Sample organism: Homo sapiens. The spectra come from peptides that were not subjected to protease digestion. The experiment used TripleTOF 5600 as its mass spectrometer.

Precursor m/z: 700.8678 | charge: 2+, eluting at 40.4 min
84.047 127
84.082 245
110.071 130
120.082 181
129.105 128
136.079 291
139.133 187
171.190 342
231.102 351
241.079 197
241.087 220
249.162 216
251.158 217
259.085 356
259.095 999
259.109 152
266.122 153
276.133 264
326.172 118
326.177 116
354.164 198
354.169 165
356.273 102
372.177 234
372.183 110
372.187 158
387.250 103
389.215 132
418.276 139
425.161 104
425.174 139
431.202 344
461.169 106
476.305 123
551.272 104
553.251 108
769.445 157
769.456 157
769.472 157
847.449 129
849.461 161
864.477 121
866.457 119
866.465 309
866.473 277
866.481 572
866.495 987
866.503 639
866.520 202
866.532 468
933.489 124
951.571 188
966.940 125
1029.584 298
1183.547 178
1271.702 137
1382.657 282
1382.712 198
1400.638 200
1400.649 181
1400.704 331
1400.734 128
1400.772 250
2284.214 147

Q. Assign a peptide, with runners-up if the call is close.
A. EEIYPPKLHQF
Confidence: 99%
Alternatives: none

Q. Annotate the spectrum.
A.
- 84.082: imm. K-NH3
- 110.071: imm. H
- 120.082: imm. F
- 136.079: imm. Y
- 231.102: a2
- 241.079: b2-H2O
- 259.095: b2
- 354.164: b3-H2O
- 372.177: b3
- 431.202: y3
- 476.305: int PKLH
- 769.445: y6
- 849.461: y7-NH3
- 866.495: y7
- 1271.702: y10
- 1400.734: p

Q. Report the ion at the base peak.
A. At m/z 259.095 the ion is b2, which denotes the first 2 residues (EE), charge 1+.

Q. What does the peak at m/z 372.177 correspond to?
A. What appears at m/z 372.177 is b3, namely the first 3 residues (EEI), charge 1+.